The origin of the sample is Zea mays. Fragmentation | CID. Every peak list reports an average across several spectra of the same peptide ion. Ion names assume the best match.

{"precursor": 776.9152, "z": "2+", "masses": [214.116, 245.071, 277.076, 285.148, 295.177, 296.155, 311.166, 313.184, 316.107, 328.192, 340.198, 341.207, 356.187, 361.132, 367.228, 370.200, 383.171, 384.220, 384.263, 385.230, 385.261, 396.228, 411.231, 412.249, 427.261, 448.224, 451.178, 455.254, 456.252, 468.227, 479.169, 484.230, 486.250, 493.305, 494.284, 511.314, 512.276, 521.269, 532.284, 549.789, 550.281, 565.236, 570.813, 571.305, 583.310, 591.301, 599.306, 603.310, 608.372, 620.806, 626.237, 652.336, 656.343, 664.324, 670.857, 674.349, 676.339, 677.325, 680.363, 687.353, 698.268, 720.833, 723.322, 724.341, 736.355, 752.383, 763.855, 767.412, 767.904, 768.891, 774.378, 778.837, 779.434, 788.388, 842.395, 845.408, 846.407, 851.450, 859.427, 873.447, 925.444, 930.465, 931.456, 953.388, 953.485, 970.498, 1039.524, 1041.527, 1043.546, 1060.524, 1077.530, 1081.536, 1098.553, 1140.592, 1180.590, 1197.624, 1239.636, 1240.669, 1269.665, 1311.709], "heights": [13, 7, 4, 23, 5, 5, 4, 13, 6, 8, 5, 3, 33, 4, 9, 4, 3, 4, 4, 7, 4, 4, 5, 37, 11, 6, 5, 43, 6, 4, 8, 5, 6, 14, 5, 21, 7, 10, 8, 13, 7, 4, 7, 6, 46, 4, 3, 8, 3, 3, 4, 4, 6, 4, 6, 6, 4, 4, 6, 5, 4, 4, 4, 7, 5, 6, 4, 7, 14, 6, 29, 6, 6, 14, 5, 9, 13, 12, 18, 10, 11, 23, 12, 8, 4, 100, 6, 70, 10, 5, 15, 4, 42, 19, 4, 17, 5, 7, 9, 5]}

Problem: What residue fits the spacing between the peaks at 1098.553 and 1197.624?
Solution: The interval measures 99.071 and matches valine (V), residue mass 99.068.

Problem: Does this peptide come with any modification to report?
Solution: Negative.

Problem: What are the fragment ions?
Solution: 448.224 is y3 +WSR; 677.325 is y6 +ASA; 774.378 is y7 +P; 873.447 is y8 +V; 970.498 is y9 +P; 1098.553 is y10 +Q; 549.789 is y10^2; 1197.624 is y11 +V; 599.306 is y11^2; 214.116 is b3 +AAA; 285.148 is b4 +A; 356.187 is b5 +A; 455.254 is b6 +V; 583.310 is b7 +Q; 680.363 is b8 +P; 779.434 is b9 +V; 953.485 is y9-NH3; 1081.536 is y10-NH3; 1180.590 is y11-NH3; 328.192 is a5; 427.261 is a6; 767.904 is parent-H2O^2; 313.184 is int AAAV; 370.200 is int AAVQ; 456.252 is b6 iso1; 550.281 is y10^2 iso1

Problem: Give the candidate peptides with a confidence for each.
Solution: AAAAAVQPVPASAWSR (prob. 99%)

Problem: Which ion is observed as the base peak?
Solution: The ion y9 accounts for m/z 970.498: the last 9 residues (PVPASAWSR), charge 1+.

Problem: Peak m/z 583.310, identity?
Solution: Identity of m/z 583.310: b7 - the first 7 residues (AAAAAVQ), charge 1+.